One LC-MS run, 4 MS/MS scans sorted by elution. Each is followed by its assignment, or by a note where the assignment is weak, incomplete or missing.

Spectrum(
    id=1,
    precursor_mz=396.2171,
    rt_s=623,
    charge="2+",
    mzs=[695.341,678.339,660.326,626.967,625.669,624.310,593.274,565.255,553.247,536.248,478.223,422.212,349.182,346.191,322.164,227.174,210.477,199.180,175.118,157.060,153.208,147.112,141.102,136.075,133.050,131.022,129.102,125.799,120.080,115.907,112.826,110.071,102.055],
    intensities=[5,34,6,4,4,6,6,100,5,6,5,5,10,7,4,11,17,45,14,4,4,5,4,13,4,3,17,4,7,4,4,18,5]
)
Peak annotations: 175.118 y1 +R; 349.182 y3 +SS; 478.223 y4 +E; 565.255 y5 +S; 678.339 y6 +L; 227.174 b2 +IL; 660.326 y6-H2O; 199.180 a2; 102.055 imm. E
Call: ILSESSR (90%)
Matched intensity: 59%
From protein: Glutaredoxin-3-like (LOC116308978, A0A6P8JCN5)

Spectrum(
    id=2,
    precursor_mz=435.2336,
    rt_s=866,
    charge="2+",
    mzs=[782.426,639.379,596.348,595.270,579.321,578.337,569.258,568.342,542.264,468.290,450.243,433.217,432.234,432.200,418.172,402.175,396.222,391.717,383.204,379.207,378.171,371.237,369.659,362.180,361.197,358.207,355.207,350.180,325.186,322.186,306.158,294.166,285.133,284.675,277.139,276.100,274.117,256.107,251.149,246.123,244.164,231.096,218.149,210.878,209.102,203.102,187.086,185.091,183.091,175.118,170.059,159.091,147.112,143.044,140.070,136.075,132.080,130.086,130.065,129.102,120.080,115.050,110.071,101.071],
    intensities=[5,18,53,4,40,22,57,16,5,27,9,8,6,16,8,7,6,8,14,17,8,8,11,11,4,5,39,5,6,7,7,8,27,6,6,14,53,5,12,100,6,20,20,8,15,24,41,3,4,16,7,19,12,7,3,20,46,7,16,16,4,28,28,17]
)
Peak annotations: 147.112 y1 +K; 218.149 y2 +A; 355.207 y3 +H; 468.290 y4 +L; 596.348 y5 +Q; 782.426 y6 +W; 391.717 y6++; 274.117 b2 +SW; 402.175 b3 +Q; 362.180 b6++ +LHA; 129.102 y1-H2O; 130.086 y1-NH3; 579.321 y5-NH3; 383.204 y6-NH3++; 256.107 b2-H2O; 246.123 a2; 209.102 internal-HA; 251.149 internal-LH; 322.186 internal-LHA; 379.207 internal-QLH; 450.243 internal-QLHA; 101.071 imm. Q; 110.071 imm. H; 159.091 imm. W
Call: SWQLHAK (95%)
Matched intensity: 50%
From protein: Uncharacterized protein ZK1073.1-like (LOC116302426, A0A6P8IKT5)

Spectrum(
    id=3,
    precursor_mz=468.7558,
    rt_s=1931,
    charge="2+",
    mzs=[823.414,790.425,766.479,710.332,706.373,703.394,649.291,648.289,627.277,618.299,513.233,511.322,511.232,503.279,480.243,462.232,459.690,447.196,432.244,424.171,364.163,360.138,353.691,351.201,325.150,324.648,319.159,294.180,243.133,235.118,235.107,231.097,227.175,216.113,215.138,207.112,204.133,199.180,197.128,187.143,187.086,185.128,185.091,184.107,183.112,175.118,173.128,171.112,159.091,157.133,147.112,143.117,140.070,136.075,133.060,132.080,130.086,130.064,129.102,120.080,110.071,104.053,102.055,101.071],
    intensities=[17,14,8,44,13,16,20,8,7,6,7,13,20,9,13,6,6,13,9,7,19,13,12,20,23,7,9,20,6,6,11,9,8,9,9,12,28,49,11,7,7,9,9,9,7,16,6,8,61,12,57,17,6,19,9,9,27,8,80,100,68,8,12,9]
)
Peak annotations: 147.112 y1 +K; 204.133 y2 +G; 351.201 y3 +F; 480.243 y4 +E; 710.332 y6 +TE; 823.414 y7 +L; 227.175 b2 +IL; 129.102 y1-H2O; 130.086 y1-NH3; 462.232 y4-H2O; 199.180 a2; 360.138 internal-TEE; 102.055 imm. E; 120.080 imm. F
Call: ILTEEFGK (95%)
Matched intensity: 42%

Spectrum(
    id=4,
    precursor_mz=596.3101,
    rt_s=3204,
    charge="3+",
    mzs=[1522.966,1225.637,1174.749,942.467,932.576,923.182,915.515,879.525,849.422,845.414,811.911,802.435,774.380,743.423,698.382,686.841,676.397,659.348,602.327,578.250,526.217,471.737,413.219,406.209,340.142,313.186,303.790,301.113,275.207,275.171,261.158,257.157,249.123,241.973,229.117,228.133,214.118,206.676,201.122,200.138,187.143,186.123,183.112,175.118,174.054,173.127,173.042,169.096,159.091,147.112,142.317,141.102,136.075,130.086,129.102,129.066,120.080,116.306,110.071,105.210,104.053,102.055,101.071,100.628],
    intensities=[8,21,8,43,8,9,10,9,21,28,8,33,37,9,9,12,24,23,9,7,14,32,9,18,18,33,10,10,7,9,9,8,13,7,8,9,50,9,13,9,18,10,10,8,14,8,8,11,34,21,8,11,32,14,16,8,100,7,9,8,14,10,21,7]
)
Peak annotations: none
Call: not identified

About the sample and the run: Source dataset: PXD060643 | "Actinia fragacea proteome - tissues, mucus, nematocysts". The sample comes from Actinia fragacea. Peptides were produced with trypsin as the protease. Spectra were acquired on Q Exactive HF.